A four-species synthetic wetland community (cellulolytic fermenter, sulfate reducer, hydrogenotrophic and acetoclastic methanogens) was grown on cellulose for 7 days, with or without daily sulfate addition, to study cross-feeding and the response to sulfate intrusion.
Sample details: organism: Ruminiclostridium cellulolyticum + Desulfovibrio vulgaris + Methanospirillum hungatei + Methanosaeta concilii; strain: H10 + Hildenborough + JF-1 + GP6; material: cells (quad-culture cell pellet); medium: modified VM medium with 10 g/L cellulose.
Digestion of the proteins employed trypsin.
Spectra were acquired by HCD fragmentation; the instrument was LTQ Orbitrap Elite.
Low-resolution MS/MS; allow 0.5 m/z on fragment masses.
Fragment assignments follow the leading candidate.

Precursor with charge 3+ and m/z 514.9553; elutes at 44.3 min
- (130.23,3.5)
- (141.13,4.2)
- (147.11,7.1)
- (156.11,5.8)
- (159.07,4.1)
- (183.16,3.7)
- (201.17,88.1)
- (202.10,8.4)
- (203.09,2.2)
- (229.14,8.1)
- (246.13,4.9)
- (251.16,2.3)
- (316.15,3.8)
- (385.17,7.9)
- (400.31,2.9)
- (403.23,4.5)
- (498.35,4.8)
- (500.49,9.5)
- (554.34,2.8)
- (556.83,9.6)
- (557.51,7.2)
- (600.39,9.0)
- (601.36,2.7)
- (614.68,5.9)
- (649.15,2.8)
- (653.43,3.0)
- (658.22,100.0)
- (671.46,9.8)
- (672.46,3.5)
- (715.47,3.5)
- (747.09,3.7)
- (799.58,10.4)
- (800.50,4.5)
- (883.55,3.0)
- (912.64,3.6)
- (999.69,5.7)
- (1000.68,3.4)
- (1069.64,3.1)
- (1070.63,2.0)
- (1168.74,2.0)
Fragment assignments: 147.11 (y1) | 246.13 (y2) | 600.39 (y5) | 671.46 (y6) | 799.58 (y7) | 400.31 (y7(2+)) | 912.64 (y8) | 999.69 (y9) | 500.49 (y9(2+)) | 614.68 (y11(2+)) | 658.22 (y12(2+)) | 229.14 (b2) | 316.15 (b3) | 653.43 (y6-18) | 201.17 (a2) | 403.23 (a4) | 159.07 (immonium W) | 601.36 (y5 iso1) | 672.46 (y6 iso1) | 800.50 (y7 iso1) | 1000.68 (y9 iso1)
Best match: DISDISIKAPAWVK
Posterior probability: 0.99
Lower-ranked matches: none
Elemental formula: C71H115N17O21
Calculated mass: 1541.8453 Da
Matched intensity: 78%
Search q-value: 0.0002
From protein: Glucanase (Ccel_0734, B8I7V6)
Residues: 566-579
Protein's organism: Ruminiclostridium cellulolyticum
Measured neutral mass: 1541.844 Da